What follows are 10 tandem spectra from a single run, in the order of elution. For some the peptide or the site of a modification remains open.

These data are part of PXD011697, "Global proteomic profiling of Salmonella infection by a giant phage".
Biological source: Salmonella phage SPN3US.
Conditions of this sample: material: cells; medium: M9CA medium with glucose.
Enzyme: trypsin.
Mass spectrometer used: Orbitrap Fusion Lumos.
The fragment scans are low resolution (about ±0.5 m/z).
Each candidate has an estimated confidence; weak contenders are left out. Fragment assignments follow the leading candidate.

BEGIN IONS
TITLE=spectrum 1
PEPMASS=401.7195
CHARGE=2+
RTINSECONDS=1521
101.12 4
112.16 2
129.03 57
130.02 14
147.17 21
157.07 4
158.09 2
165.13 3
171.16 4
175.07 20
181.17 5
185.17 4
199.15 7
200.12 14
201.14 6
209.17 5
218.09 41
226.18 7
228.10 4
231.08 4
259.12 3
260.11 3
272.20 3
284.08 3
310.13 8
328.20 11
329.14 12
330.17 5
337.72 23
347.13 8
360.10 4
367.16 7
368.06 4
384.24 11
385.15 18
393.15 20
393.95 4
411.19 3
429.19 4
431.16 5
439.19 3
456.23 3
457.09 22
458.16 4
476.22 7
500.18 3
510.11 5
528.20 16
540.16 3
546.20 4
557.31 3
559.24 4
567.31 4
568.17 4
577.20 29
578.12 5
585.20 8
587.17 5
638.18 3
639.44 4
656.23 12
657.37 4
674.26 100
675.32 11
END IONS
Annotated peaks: y1 at 147.17, y2 at 218.09, y3 at 347.13, y4 at 476.22, y5 at 577.20, y6 at 674.26, y6^2 at 337.72, b2 at 226.18, b4 at 456.23, b5 at 585.20, b6 at 656.23, y1-H2O at 129.03, y2-H2O at 200.12, y5-H2O at 559.24, b2-NH3 at 209.17, b3-NH3 at 310.13, b4-NH3 at 439.19, b5-H2O at 567.31, b5-NH3 at 568.17, b6-H2O at 638.18, a1 at 101.12, y5+i at 578.12, b6+i at 657.37, y6+i at 675.32
Candidates:
1. KPTEEAK - 99%

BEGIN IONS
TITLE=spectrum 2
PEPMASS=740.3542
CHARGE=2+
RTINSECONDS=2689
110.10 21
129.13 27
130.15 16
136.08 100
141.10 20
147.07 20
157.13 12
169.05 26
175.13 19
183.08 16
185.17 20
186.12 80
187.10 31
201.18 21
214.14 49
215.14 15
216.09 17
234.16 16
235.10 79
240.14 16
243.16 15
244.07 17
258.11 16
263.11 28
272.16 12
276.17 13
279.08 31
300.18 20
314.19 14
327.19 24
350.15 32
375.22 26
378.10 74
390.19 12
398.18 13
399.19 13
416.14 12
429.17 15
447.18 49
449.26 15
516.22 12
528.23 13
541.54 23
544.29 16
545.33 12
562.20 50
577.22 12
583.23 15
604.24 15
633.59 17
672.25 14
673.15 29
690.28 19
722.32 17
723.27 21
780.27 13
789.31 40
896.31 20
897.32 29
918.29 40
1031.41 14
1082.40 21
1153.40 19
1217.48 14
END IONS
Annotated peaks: y1 at 147.07, y2 at 234.16, y7 at 723.27, y11^2 at 583.23, b2 at 201.18, y1-H2O at 129.13, y2-H2O at 216.09, b2-H2O at 183.08, a4 at 416.14
Candidates:
1. VTNEAEIAMASESK - 90%

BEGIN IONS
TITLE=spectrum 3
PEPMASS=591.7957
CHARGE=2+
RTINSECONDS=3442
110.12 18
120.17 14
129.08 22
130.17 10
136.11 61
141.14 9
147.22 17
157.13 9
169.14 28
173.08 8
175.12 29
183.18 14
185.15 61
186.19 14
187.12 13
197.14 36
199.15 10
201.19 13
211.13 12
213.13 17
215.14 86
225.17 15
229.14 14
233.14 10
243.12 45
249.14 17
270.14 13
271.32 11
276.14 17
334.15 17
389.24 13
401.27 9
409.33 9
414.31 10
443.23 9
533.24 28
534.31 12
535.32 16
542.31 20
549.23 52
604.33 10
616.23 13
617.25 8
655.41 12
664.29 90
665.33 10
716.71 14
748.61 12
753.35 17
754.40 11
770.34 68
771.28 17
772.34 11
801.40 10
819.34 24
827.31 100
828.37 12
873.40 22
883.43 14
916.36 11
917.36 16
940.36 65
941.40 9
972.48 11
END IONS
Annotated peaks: y1 at 175.12, y2 at 276.14, y3 at 389.24, y4 at 549.23, y5 at 664.29, y6 at 827.31, y6^2 at 414.31, y7 at 940.36, b2 at 243.12, y1-H2O at 157.13, b2-H2O at 225.17, b5-H2O at 616.23, a2 at 215.14, imm Y at 136.11, y5+i at 665.33, y6+i at 828.37, y7+i at 941.40
Candidates:
1. ELLYDC(cam)LTR - 99%

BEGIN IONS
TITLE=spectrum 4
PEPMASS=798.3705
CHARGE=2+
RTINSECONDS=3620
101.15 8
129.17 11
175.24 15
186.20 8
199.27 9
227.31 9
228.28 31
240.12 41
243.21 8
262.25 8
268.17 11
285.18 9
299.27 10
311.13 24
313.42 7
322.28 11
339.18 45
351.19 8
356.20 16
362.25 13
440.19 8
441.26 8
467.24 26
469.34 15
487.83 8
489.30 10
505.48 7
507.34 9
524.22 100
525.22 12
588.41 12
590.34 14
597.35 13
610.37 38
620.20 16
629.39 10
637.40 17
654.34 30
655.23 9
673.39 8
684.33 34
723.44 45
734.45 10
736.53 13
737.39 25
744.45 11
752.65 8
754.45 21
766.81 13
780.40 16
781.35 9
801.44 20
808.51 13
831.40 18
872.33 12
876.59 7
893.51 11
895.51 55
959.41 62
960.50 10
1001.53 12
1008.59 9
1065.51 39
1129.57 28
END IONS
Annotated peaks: y1 at 175.24, y2 at 322.28, y3 at 469.34, y4 at 597.35, y5 at 654.34, y6 at 801.44, y7 at 872.33, y8 at 959.41, y10 at 1129.57, y11^2 at 629.39, b2 at 240.12, b3 at 339.18, b4 at 467.24, b5 at 524.22, b6 at 637.40, b5-NH3 at 507.34, a3 at 311.13, b5+i at 525.22, y5+i at 655.23, y8+i at 960.50
Candidates:
1. (pyro)-QQVQGLSAM(ox)GQM(ox)FR - 99%

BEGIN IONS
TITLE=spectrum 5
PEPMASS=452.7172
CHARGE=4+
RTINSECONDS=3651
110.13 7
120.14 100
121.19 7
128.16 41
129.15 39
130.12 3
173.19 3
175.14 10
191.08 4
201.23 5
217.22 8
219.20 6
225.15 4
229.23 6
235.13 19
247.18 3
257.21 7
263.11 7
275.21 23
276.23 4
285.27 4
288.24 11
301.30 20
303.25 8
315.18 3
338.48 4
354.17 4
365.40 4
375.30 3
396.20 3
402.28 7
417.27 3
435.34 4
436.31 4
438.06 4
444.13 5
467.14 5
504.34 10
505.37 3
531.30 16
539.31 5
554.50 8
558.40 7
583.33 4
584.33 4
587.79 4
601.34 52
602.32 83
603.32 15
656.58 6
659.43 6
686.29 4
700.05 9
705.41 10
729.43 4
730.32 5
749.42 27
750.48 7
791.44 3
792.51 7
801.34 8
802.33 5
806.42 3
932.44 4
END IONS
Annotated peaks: y1 at 175.14, y2 at 288.24, y3 at 417.27, y4 at 504.34, y5 at 601.34, y5^2 at 301.30, y6 at 729.43, y10^2 at 587.79, y12^2 at 700.05, b2 at 263.11, y5-H2O at 583.33, b6-H2O at 730.32, a2 at 235.13, imm H at 110.13, imm F at 120.14, y4+i at 505.37
Candidates:
1. FDFSHNEAMKPSEIR - 99%

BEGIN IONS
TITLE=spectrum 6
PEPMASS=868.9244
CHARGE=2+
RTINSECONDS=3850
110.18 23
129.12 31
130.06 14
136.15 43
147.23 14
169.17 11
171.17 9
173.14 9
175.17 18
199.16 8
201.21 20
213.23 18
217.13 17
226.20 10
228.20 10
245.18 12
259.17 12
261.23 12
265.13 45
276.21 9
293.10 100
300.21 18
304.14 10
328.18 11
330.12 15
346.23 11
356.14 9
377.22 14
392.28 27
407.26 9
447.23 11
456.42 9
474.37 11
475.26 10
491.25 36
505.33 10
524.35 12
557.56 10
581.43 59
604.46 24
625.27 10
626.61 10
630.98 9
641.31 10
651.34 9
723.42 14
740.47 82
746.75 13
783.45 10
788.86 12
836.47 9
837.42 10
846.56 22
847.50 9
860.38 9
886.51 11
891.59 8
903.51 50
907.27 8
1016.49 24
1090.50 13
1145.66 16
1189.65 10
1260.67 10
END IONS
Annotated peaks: y1 at 147.23, y2 at 276.21, y3 at 377.22, y4 at 491.25, y5 at 604.46, y7 at 846.56, y8 at 903.51, y9 at 1016.49, y10 at 1145.66, b2 at 293.10, b3 at 392.28, b8 at 891.59, y1-H2O at 129.12, y2-NH3 at 259.17, y4-NH3 at 474.37, y8-NH3 at 886.51, a2 at 265.13, y7+i at 847.50
Candidates:
1. YEVAEELGNQINTEK - 99%

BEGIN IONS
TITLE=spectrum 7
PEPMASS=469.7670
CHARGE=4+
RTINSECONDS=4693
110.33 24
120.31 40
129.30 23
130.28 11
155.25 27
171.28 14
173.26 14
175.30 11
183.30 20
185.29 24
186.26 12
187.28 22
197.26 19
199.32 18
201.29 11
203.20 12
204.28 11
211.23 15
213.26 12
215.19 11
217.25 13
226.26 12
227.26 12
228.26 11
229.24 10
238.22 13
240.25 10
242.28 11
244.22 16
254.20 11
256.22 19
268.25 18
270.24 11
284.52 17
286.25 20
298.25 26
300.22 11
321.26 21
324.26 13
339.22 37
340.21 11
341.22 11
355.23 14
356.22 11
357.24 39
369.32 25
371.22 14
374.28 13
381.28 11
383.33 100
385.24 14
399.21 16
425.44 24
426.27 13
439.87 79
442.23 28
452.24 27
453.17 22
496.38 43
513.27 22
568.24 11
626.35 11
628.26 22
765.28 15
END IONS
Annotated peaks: y4 at 374.28, y6 at 568.24, b5 at 513.27, b6 at 628.26, b7 at 765.28, b7^2 at 383.33, b8^2 at 439.87, b9^2 at 496.38, b11^2 at 626.35, y4-NH3 at 357.24, imm F at 120.31
Candidates:
1. RGDALDHLLIFGPPGLGK - 99%

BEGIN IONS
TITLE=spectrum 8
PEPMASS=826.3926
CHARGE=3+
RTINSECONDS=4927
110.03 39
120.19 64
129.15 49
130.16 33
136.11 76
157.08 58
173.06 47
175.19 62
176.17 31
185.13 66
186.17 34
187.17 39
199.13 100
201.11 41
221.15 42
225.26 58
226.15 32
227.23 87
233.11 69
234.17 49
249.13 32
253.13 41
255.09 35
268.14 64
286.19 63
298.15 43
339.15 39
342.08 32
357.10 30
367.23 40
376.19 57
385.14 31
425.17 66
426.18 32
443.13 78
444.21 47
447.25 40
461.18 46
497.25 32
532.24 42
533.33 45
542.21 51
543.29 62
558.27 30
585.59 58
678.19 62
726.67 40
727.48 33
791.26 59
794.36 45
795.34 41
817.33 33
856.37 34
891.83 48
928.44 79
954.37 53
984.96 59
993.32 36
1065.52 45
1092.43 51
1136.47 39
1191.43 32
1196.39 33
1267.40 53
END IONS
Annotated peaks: y1 at 175.19, y5 at 543.29, y10 at 928.44, y11 at 1065.52, y12 at 1136.47, y17^2 at 856.37, y18^2 at 891.83, y20^2 at 984.96, b2 at 249.13, y1-H2O at 157.08, a2 at 221.15, imm H at 110.03, imm F at 120.19, imm Y at 136.11
Candidates:
1. FTPYDAAC(cam)VGC(cam)VAHGAAADLLAAR - 90%

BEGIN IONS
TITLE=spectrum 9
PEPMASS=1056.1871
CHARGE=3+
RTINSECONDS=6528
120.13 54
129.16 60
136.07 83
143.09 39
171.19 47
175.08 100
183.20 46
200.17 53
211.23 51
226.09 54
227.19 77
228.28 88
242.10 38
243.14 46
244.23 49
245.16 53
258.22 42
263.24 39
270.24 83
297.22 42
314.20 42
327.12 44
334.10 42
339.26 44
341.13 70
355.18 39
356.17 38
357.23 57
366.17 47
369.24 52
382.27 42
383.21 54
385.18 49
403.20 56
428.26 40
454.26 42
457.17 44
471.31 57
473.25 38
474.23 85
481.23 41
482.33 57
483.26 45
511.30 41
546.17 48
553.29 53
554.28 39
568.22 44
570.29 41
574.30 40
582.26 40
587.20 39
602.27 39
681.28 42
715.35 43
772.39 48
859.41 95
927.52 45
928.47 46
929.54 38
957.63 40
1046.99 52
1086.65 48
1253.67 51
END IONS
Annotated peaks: y3 at 403.20, y4 at 474.23, y5 at 602.27, y6 at 715.35, y7 at 772.39, y8 at 859.41, y10 at 1086.65, b3 at 341.13, b5 at 570.29, y3-H2O at 385.18, a2 at 200.17, imm F at 120.13
Candidates:
1. VQLDNQPIDFTSFM(ox)ADLENLSGLQAQQK - 90%

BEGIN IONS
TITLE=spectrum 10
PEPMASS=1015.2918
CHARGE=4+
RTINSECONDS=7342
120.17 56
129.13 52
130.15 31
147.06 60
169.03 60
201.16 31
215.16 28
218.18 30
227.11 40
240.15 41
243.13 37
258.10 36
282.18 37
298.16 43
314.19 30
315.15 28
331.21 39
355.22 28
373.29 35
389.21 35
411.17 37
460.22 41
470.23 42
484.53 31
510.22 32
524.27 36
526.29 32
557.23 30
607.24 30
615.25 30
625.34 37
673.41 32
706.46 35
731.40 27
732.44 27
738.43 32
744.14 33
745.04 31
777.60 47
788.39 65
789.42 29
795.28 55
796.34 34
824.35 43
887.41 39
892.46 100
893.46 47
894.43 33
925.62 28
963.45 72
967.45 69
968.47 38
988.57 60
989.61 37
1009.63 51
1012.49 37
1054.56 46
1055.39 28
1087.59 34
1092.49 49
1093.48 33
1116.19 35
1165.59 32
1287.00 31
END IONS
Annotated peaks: y1 at 147.06, y3 at 331.21, y4 at 460.22, y5 at 607.24, y6 at 706.46, y8 at 892.46, y9 at 963.45, y10 at 1092.49, b18^2 at 1009.63, b20^2 at 1116.19, b21^2 at 1165.59, imm F at 120.17, y8+i at 893.46, y10+i at 1093.48
Candidates:
1. SMTVTTM(ox)GQRPTKPLPFQVNVIEPAILEAGEVFEAIK - 55%
2. SM(ox)TVTTMGQRPTKPLPFQVNVIEPAILEAGEVFEAIK - 35%
The site of the modification is ambiguous.